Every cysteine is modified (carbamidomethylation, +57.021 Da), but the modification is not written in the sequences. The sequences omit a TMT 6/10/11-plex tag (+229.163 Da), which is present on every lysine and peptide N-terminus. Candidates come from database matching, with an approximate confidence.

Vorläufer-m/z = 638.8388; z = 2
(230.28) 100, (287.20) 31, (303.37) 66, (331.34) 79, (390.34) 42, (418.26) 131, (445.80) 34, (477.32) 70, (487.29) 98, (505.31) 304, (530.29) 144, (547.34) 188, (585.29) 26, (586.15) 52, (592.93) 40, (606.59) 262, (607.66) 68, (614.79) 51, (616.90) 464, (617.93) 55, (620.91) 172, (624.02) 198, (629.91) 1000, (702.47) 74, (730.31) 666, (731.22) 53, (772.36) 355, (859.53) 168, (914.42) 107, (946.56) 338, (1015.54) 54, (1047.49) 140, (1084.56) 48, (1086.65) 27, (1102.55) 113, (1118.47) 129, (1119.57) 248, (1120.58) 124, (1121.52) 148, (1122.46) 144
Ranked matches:
- TSSPQPSTSR (99%)
Mods: only the fixed ones
Theoretical neutral mass: 1275.6622 Da
Matched intensity: 62%
Bond coverage: 7 of 9
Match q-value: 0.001
Protein's organism: Mus musculus
Matched peaks:
303.37	a1
331.34	b1
390.34	a2
418.26	b2
477.32	a3
487.29	b3-H2O
505.31	b3
530.29	y5-NH3
547.34	y5
585.29	b4-NH3
629.91	precursor-H2O++
702.47	a5
730.31	b5
731.22	b5 13C
772.36	y7
859.53	y8
914.42	b7
946.56	y9
1015.54	b8
1084.56	b9-H2O
1102.55	b9

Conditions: Organism of origin: Mus musculus. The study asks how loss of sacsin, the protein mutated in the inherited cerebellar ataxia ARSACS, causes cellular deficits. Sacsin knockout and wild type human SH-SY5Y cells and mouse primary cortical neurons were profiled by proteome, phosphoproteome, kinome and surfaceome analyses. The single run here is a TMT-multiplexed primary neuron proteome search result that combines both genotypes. The protease used was trypsin. MS/MS fragmentation: CID. MS2 resolution: low (0.5 m/z tolerance).